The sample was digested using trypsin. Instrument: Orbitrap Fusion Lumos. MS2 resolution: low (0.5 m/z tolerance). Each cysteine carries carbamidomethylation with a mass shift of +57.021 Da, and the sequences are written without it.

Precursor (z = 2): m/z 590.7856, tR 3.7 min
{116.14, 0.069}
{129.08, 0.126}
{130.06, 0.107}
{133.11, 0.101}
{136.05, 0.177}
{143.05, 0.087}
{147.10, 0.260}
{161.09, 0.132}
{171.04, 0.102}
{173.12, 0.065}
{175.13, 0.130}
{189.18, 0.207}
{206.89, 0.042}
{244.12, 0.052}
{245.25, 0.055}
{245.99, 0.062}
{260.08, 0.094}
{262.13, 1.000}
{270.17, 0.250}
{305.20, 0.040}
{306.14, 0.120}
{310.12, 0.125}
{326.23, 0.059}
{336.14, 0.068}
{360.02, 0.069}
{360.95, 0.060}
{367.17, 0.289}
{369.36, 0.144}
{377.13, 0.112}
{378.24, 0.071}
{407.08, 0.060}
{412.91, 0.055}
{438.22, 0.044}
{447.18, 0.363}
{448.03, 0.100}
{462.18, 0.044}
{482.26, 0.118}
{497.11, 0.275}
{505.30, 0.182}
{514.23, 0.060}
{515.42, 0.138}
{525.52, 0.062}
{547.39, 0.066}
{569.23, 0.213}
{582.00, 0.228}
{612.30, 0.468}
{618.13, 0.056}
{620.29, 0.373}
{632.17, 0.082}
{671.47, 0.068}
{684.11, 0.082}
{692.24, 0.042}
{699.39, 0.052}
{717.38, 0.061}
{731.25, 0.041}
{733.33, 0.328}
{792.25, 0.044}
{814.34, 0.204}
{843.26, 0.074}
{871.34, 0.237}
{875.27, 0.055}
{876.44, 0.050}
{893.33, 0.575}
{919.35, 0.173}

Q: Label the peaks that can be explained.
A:
- y2, 262.13
- y7, 893.33
- y5, 620.29
- y7^2, 447.18
- y6, 733.33
- y6^2, 367.17
- b3-H2O, 270.17
- precursor-H2O^2, 582.00
- b2, 189.18
- y4, 505.30
- b8, 919.35
- a2, 161.09
- y1, 175.13
- y3, 377.13
- b2-H2O, 171.04
- a3, 260.08
- y9^2, 547.39
- y2-H2O, 244.12

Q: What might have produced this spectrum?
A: STVCLDKDSR
Assignment confidence: near certain
Not ruled out: none in contention

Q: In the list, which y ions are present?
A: y1, y2, y3, y4, y5, y6, y7 and y9.